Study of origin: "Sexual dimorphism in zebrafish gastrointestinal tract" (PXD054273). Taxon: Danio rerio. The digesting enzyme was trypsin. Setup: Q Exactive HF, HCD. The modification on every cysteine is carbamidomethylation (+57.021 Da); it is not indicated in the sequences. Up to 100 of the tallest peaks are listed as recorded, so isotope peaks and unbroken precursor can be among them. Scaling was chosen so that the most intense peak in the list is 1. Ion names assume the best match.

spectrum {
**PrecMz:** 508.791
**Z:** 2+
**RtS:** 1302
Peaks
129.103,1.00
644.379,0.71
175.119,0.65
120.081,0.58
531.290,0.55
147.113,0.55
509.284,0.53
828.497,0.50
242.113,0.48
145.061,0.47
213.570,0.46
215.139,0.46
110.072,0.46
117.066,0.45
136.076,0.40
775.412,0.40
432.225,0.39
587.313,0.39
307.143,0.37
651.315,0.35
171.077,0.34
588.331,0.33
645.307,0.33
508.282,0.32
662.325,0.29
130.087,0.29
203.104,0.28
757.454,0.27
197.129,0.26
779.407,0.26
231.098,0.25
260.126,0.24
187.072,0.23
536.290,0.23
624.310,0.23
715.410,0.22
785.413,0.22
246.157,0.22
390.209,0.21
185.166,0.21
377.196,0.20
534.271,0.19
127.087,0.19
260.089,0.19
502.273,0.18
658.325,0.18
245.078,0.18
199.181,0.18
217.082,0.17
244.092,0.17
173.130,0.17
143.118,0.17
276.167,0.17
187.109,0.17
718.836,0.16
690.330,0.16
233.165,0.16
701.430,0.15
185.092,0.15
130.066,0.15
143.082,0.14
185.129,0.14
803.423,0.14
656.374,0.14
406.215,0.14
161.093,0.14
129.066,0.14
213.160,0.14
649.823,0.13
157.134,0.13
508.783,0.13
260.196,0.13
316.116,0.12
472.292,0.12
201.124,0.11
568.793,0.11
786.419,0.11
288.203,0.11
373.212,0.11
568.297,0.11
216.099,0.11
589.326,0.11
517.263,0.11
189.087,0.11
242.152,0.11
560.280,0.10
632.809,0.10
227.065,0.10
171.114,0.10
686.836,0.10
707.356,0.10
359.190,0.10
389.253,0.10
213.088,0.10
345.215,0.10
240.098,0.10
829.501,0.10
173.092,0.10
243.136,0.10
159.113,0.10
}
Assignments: y1 at 175.119; y2 at 246.157; y4 at 432.225; y5 at 531.290; y6 at 644.379; y7 at 757.454; y8 at 828.497; b2 at 189.087; b3 at 260.126; b4 at 373.212; b2-H2O at 171.077; b3-H2O at 242.113; a2 at 161.093; a4 at 345.215; y8 iso1 at 829.501
Best hit: STAILVGEAR
Certainty: high
Alternatives: -
Modified residues: none | Elemental formula: C43H77N13O15 | Intensity explained: 21% | From protein: Methylmalonate-semialdehyde/malonate-semialdehyde dehydrogenase [acylating], mitochondrial (aldh6a1, Q6DHT4) | Position in protein: 311-320 | Protein's organism: Danio rerio | Observed mass: 1015.567 Da | Specificity: one end was not made by the enzyme | Order taken from the database: S1-T2, G7-E8